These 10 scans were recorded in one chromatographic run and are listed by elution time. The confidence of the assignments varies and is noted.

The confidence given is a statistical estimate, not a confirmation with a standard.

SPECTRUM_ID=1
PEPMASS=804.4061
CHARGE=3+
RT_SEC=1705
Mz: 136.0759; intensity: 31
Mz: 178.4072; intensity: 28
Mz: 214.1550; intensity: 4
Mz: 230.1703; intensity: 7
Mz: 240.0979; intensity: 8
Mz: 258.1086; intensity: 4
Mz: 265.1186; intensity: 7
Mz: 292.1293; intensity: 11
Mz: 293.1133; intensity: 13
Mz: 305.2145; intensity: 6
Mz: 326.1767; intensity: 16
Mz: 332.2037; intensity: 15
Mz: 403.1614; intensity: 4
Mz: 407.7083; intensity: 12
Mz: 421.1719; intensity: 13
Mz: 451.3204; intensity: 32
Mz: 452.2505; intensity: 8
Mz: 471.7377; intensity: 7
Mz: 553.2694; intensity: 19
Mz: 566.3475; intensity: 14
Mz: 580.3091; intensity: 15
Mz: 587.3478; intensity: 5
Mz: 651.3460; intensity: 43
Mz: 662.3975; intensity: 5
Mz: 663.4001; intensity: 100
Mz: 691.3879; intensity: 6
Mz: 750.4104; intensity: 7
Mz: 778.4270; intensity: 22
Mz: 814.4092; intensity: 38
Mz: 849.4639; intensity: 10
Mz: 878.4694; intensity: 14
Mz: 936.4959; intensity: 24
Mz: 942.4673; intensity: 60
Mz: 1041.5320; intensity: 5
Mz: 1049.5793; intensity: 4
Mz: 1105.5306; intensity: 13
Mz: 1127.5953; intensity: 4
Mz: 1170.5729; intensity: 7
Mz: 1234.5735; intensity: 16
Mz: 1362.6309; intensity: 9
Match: (+304.21)-M(+15.99)QAYQYEQISADPDK(+304.21) (firm)
Intensity explained: 84%; Bond coverage: 14 of 14; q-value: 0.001; From protein: Transcription elongation factor SPT6 (SUPT6H, Q7KZ85); Location: 420-434
Identified fragments:
y1 451.3204
y2 566.3475
y3 663.4001
y3^2 332.2037
y4 778.4270
y5 849.4639
y6 936.4959
y7 1049.5793
b1 452.2505
b2 580.3091
b3 651.3460
b4 814.4092
b5 942.4673
b6 1105.5306
b7 1234.5735
b8 1362.6309
b3-CH4SO 587.3478
b4-CH4SO 750.4104
b5-CH4SO 878.4694
b6-CH4SO 1041.5320
b7-CH4SO 1170.5729
internal-EQ-H2O 240.0979
internal-EQ 258.1086
internal-YE-CO 265.1186
internal-YQ 292.1293
internal-YE 293.1133
internal-QYE-H2O 403.1614
internal-QYE 421.1719
imm. Y 136.0759
tag ion 305.2145

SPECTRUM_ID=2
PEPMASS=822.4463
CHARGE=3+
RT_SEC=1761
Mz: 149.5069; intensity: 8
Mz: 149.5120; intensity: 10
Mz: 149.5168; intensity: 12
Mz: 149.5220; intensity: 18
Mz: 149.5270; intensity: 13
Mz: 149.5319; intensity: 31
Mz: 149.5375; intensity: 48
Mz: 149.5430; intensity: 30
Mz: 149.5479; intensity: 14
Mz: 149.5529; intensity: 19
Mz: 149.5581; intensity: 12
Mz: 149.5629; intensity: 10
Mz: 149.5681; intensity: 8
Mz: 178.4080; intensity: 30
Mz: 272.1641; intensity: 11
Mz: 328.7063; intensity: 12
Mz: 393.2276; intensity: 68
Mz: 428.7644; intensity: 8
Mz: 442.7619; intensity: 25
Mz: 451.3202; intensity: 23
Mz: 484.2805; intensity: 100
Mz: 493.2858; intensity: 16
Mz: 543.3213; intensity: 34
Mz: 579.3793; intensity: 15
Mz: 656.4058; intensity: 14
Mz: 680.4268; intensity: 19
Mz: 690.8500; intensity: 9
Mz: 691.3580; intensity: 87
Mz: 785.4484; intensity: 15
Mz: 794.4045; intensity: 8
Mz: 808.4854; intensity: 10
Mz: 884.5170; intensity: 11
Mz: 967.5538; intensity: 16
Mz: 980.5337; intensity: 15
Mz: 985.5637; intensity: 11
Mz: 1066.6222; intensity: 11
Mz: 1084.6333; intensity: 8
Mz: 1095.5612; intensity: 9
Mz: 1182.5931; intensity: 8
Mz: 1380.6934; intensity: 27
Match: (+304.21)-THIEVTVPTSN(+0.98)GDQTQK(+304.21) at M+1 (good)
Intensity explained: 67%; Bond coverage: 13 of 16; From protein: Protein 4.1 (EPB41, P11171); Location: 619-635
Identified fragments:
y1 451.3202
y2 579.3793
y3 680.4268
y4 808.4854
y6 980.5337
y7 1095.5612
y8 1182.5931
y10 1380.6934
y10^2 690.8500
b2 543.3213
b2^2 272.1641
b3 656.4058
b3^2 328.7063
b4 785.4484
b4^2 393.2276
b5 884.5170
b5^2 442.7619
b6 985.5637
b6^2 493.2858
b7 1084.6333
b6-H2O 967.5538
b6-H2O^2 484.2805
b7-H2O 1066.6222
y10^2 iso1 691.3580

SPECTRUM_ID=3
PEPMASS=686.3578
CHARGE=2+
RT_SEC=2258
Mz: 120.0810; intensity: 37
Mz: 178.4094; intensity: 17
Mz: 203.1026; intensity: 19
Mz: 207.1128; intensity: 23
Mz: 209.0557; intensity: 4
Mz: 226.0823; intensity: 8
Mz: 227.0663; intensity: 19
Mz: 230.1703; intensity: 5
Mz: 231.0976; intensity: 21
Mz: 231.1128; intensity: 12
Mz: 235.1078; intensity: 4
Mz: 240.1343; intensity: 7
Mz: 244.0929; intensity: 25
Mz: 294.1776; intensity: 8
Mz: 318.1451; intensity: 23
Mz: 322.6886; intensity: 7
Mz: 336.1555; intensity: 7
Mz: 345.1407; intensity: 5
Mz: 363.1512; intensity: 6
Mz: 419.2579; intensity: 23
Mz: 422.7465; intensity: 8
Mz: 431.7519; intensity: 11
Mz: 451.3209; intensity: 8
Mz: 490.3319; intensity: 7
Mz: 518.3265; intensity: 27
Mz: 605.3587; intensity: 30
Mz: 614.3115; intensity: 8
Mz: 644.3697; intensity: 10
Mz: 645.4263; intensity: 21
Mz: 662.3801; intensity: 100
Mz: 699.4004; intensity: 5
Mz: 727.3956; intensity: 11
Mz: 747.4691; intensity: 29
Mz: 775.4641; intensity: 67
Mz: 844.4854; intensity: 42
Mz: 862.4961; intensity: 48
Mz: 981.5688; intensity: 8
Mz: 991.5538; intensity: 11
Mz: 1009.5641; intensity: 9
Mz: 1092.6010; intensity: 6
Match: (+304.21)-NVSGISFTEN (firm)
Intensity explained: 79%; Bond coverage: 7 of 9; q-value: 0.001; From protein: E3 SUMO-protein ligase RanBP2 (RANBP2, P49792); Location: 1105-1114
Identified fragments:
y3 363.1512
b1 419.2579
b2 518.3265
b3 605.3587
b4 662.3801
b5 775.4641
b6 862.4961
b7 1009.5641
y2-H2O 244.0929
y3-H2O 345.1407
b4-H2O 644.3697
b6-H2O 844.4854
b7-H2O 991.5538
b8-H2O 1092.6010
a2 490.3319
a5 747.4691
a7 981.5688
internal-TE-CO 203.1026
internal-SF-CO 207.1128
internal-TE 231.0976
internal-SF 235.1078
internal-SFT-H2O 318.1451
internal-SFT 336.1555
imm. F 120.0810

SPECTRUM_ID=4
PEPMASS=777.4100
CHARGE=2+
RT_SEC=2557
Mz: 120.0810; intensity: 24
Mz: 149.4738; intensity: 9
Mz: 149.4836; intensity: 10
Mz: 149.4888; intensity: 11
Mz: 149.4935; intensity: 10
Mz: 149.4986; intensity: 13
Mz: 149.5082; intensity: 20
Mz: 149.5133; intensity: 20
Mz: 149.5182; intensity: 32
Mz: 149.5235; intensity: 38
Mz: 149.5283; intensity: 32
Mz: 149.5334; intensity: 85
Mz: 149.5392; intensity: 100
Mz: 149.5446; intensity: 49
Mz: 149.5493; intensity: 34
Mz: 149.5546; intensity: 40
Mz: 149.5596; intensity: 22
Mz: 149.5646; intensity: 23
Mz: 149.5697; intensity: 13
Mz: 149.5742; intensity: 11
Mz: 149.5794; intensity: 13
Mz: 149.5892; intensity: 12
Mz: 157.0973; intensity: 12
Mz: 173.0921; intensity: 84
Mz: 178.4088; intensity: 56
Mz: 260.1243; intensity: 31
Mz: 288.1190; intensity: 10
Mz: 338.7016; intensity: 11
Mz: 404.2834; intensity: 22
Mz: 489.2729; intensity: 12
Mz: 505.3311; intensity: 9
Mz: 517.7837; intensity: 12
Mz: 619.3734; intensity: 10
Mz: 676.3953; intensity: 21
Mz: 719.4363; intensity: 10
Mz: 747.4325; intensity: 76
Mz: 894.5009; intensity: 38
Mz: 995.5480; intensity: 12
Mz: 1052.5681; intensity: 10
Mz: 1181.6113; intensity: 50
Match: (+304.21)-VTNGAFTGEISPG (firm)
Intensity explained: 37%; Bond coverage: 11 of 12; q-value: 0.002; From protein: Triosephosphate isomerase (TPI1, P60174); Location: 70-82
Identified fragments:
y2 173.0921
y3 260.1243
b1 404.2834
b2 505.3311
b3 619.3734
b4 676.3953
b5 747.4325
b6 894.5009
b7 995.5480
b8 1052.5681
b9 1181.6113
a5 719.4363
internal-TGE 288.1190
imm. F 120.0810

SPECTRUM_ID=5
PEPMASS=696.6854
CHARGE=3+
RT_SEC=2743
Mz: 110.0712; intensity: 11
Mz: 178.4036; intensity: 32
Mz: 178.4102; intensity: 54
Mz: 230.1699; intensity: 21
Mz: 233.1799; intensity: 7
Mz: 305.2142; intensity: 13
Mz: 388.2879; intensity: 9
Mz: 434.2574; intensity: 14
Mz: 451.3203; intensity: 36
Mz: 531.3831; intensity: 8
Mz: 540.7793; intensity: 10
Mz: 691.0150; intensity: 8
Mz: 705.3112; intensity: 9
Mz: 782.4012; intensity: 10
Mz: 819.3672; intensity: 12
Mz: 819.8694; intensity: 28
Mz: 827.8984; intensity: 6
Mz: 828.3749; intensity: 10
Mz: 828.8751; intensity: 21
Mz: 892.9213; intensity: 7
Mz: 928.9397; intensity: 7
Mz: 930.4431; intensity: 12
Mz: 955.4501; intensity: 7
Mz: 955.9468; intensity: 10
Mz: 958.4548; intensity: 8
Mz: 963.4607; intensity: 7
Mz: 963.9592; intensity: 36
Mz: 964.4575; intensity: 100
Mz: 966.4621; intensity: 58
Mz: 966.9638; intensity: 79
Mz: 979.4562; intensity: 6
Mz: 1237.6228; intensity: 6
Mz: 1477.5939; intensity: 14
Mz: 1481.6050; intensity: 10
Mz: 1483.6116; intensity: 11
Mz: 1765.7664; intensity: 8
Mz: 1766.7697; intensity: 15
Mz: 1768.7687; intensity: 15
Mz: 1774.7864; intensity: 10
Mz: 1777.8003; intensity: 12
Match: (+304.21)-ESFNPESYELDK(+304.21) with a sodium ion in place of a proton (+21.982 Da); the site is not settled (tentative)
Identified fragments:
y1 451.3203
y6^2 540.7793
y11^2 827.8984
b1 434.2574
b4 782.4012
p-NH3^3 691.0150
tag ion 305.2142

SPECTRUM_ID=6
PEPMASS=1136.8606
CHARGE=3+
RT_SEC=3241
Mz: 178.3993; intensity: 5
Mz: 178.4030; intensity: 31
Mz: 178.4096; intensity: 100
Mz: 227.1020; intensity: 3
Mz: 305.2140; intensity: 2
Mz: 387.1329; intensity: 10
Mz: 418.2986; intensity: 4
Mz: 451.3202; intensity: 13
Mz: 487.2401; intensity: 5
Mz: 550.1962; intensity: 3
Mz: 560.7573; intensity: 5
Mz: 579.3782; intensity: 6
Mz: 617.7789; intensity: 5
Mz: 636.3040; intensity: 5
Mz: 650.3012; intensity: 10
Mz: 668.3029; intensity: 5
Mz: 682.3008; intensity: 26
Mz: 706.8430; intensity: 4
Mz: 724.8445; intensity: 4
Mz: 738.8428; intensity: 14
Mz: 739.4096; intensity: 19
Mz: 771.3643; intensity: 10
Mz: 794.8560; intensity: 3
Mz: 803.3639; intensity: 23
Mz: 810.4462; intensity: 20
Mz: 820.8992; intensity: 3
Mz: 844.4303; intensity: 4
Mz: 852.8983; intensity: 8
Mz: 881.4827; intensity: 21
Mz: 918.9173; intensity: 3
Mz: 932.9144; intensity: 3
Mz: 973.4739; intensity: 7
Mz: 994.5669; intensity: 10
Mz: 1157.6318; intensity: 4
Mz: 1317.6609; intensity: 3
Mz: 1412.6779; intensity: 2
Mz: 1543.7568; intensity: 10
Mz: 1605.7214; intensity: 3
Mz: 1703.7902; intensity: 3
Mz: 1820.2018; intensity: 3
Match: (+304.21)-IC(+57.02)EHEM(+15.99)NEIEVC(+57.02)PEC(+57.02)YLAAC(+57.02)QK(+304.21) at M+1 (firm)
Intensity explained: 57%; Bond coverage: 18 of 21; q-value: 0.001; From protein: MYND-type zinc finger-containing chromatin reader ZMYND8 (ZMYND8, Q9ULU4); Location: 244-265
Identified fragments:
y1 451.3202
y2 579.3782
y3 739.4096
y4 810.4462
y5 881.4827
y6 994.5669
y7 1157.6318
y8 1317.6609
y10 1543.7568
y11 1703.7902
b1 418.2986
b4 844.4303
b5 973.4739
b5^2 487.2401
b6^2 560.7573
b7^2 617.7789
b8^2 682.3008
b9^2 738.8428
b10 1605.7214
b10^2 803.3639
b11^2 852.8983
b12^2 932.9144
b9-CH4SO 1412.6779
b10-NH3^2 794.8560
internal-PE 227.1020
internal-C(+57.02)PE 387.1329
internal-PEC(+57.02)Y 550.1962
tag ion 305.2140

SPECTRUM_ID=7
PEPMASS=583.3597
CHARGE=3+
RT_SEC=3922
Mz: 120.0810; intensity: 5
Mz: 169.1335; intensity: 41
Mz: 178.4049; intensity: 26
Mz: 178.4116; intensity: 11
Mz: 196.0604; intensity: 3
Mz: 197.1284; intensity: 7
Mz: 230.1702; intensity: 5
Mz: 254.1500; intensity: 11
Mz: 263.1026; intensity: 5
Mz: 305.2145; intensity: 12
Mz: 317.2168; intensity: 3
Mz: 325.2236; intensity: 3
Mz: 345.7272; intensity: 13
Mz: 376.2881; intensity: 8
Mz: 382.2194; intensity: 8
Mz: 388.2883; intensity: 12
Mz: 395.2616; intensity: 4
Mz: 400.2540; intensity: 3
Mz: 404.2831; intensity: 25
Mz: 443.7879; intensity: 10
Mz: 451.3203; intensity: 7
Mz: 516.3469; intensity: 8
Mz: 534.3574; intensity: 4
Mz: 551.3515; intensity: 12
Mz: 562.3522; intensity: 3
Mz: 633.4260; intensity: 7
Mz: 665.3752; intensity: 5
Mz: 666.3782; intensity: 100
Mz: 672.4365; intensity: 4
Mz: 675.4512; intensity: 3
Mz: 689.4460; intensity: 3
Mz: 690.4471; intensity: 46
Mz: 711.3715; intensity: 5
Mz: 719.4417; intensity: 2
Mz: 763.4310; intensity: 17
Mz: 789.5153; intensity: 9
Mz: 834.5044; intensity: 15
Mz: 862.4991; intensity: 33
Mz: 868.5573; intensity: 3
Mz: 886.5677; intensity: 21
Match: (+304.21)-VFDPVPVGVT(-18.01)K(+304.21) (good)
Intensity explained: 82%; Bond coverage: 10 of 10; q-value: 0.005; From protein: ATP-dependent RNA helicase A (DHX9, Q08211); Location: 698-708
Identified fragments:
y1 451.3203
y2 534.3574
y3 633.4260
y3^2 317.2168
y4 690.4471
y4^2 345.7272
y5 789.5153
y5^2 395.2616
y6 886.5677
y6^2 443.7879
b1 404.2831
b2 551.3515
b3 666.3782
b4 763.4310
b5 862.4991
y2-H2O 516.3469
y4-H2O 672.4365
y6-H2O 868.5573
a1 376.2881
a5 834.5044
internal-PV-CO 169.1335
internal-PV 197.1284
internal-PVG 254.1500
internal-FD 263.1026
imm. F 120.0810
tag ion 305.2145

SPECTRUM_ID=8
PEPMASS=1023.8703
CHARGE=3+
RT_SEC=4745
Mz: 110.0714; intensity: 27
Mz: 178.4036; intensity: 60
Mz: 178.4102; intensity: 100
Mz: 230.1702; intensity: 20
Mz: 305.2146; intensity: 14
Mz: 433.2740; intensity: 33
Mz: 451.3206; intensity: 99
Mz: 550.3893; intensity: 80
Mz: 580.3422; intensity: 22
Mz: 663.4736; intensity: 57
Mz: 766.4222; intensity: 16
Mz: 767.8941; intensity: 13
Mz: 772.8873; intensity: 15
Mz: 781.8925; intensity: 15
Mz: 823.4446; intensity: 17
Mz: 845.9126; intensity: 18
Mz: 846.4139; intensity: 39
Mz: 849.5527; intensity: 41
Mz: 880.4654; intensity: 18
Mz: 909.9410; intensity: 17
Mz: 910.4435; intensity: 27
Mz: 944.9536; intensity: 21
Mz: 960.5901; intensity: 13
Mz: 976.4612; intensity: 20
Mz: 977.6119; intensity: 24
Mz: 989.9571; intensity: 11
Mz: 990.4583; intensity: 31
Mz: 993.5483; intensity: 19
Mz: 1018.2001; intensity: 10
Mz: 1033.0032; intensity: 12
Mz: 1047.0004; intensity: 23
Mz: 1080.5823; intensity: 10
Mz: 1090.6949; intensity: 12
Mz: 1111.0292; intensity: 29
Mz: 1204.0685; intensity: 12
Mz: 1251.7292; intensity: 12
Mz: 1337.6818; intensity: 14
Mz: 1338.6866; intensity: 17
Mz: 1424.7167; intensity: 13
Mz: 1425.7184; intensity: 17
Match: (+304.21)-QFWGGLSQESHEQC(+57.02)IQWIVK(+304.21) at M+1 (firm)
Intensity explained: 66%; Bond coverage: 17 of 19; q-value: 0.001; From protein: Mediator of RNA polymerase II transcription subunit 23 (MED23, Q9ULK4); Location: 46-65
Identified fragments:
y1 451.3206
y2 550.3893
y3 663.4736
y4 849.5527
y5 977.6119
y6 1090.6949
b1 433.2740
b2 580.3422
b3 766.4222
b4 823.4446
b5 880.4654
b6 993.5483
b7 1080.5823
b9 1337.6818
b10 1424.7167
b12^2 845.9126
b13^2 909.9410
b14^2 989.9571
y5-NH3 960.5901
imm. H 110.0714
tag ion 305.2146
b12^2 iso1 846.4139
b13^2 iso1 910.4435
b14^2 iso1 990.4583
b9 iso1 1338.6866
b10 iso1 1425.7184

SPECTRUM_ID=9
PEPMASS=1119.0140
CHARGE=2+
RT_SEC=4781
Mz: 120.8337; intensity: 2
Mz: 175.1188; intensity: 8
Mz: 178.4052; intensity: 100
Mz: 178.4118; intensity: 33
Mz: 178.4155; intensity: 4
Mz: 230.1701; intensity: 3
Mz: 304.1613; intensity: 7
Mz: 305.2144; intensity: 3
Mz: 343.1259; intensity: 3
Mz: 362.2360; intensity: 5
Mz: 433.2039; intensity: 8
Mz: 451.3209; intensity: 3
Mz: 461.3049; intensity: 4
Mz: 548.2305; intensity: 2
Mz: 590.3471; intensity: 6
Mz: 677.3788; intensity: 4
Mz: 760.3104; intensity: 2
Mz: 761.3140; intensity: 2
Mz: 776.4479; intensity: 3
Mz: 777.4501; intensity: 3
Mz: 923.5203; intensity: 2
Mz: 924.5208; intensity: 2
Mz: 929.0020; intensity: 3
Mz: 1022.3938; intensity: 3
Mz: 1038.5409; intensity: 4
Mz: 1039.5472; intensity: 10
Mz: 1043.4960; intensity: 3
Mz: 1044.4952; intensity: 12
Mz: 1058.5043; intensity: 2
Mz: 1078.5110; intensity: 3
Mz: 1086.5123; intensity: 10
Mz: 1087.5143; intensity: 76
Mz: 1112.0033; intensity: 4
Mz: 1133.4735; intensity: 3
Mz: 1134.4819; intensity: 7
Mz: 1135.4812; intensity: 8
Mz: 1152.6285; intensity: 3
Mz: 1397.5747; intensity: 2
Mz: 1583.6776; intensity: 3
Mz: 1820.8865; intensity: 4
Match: (+304.21)-GVESVFDIM(+15.99)EMEDEER at M+2 (tentative); (+304.21)-GVESVFDIMEM(+15.99)EDEER at M+2 (speculative)
The site of the modification is ambiguous.
From protein: U5 small nuclear ribonucleoprotein 200 kDa helicase (SNRNP200, O75643); Location: 1978-1993
Identified fragments (best match):
y1 175.1188
y2 304.1613
y3 433.2039
y4 548.2305
b1 362.2360
b2 461.3049
b3 590.3471
b4 677.3788
b5 776.4479
b6 923.5203
b7 1038.5409
y9-CH4SO 1133.4735
tag ion 305.2144
b5 iso1 777.4501
b6 iso1 924.5208
b7 iso1 1039.5472
y9-CH4SO iso1 1134.4819
y9-CH4SO iso2 1135.4812

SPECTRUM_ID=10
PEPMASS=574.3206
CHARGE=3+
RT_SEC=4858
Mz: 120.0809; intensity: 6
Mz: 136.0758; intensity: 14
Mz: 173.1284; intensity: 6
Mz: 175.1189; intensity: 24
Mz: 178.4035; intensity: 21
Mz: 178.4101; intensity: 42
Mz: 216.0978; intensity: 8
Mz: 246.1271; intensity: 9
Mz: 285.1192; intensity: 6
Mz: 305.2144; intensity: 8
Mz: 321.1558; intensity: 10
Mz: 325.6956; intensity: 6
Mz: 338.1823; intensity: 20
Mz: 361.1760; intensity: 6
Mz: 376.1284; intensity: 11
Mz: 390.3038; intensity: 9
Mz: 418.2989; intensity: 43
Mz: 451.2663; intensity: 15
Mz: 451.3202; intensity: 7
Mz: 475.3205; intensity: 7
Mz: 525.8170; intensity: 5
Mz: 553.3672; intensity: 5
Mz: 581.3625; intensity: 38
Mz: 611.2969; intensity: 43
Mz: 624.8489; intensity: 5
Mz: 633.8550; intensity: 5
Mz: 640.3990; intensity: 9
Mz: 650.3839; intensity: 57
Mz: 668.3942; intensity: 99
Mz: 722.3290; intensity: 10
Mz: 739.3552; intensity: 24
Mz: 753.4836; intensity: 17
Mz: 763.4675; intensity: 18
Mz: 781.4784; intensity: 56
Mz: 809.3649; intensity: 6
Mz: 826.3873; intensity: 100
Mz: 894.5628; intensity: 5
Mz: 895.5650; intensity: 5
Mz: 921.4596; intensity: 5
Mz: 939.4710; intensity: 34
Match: (+304.21)-LYSLLSQC(+57.02)IYR at M+1 (firm)
Intensity explained: 84%; Bond coverage: 10 of 10; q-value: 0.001; From protein: ATPase family AAA domain-containing protein 2B (ATAD2B, Q9ULI0); Location: 1423-1433
Identified fragments:
y1 175.1189
y2 338.1823
y3 451.2663
y4 611.2969
y5 739.3552
y6 826.3873
y7 939.4710
b1 418.2989
b2 581.3625
b3 668.3942
b4 781.4784
b5 894.5628
y2-NH3 321.1558
y5-NH3 722.3290
y6-NH3 809.3649
y7-H2O 921.4596
b3-H2O 650.3839
b4-H2O 763.4675
a1 390.3038
a2 553.3672
a3 640.3990
a4 753.4836
internal-SQ 216.0978
internal-SQC(+57.02) 376.1284
imm. Y 136.0758
tag ion 305.2144
b5 iso1 895.5650

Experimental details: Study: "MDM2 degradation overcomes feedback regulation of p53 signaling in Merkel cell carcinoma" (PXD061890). Sample: Homo sapiens. The protease used was trypsin. Acquisition details: instrument Orbitrap Fusion Lumos, fragmentation HCD.